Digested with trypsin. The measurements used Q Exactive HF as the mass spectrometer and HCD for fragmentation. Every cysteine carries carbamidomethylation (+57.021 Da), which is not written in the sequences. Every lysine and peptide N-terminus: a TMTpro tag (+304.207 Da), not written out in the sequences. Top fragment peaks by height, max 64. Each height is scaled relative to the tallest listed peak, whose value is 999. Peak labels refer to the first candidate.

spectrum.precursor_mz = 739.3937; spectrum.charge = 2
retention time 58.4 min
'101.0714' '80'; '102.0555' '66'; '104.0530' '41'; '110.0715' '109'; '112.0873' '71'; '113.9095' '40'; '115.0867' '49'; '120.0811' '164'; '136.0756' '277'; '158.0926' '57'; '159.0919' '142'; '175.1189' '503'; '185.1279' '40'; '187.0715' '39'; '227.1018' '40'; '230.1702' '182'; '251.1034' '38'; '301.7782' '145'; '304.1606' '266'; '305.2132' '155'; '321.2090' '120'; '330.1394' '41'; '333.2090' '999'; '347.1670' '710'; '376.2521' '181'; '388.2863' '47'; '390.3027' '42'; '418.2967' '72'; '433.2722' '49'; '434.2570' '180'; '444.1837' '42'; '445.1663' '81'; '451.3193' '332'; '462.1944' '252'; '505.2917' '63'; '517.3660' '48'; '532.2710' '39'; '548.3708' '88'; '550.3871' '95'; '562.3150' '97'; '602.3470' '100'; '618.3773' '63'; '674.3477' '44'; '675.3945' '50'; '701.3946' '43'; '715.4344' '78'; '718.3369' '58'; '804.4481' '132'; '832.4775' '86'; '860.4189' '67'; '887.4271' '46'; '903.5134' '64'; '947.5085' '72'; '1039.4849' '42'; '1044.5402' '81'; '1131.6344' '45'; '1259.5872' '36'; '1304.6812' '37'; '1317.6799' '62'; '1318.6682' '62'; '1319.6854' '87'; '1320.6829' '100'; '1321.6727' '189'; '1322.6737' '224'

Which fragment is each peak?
[(102.0555, "E immonium"), (112.0873, "R-NH3 immonium"), (158.0926, "y(1)-NH3"), (175.1189, "y(1)"), (305.2132, "tag ion"), (330.1394, "y(3)-NH3"), (347.1670, "y(3)"), (434.2570, "b(1)"), (444.1837, "y(4)-H2O"), (445.1663, "y(4)-NH3"), (462.1944, "y(4)"), (505.2917, "b(2)"), (618.3773, "b(3)"), (674.3477, "y(6)"), (675.3945, "b(4)"), (804.4481, "b(5)"), (860.4189, "y(8)"), (903.5134, "b(6)"), (1044.5402, "y(10)"), (1131.6344, "b(8)")]

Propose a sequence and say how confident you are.
1. EALGEVLN[Deamidated]GDR (confidence 99%)

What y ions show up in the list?
y1, y3, y4, y6, y8 and y10.

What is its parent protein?
Transmembrane 9 superfamily member 2 (TMN2, Q940S0), residues 72 to 82; it is shared, with other genes numbering 9.

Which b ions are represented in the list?
b1, b2, b3, b4, b5, b6 and b8.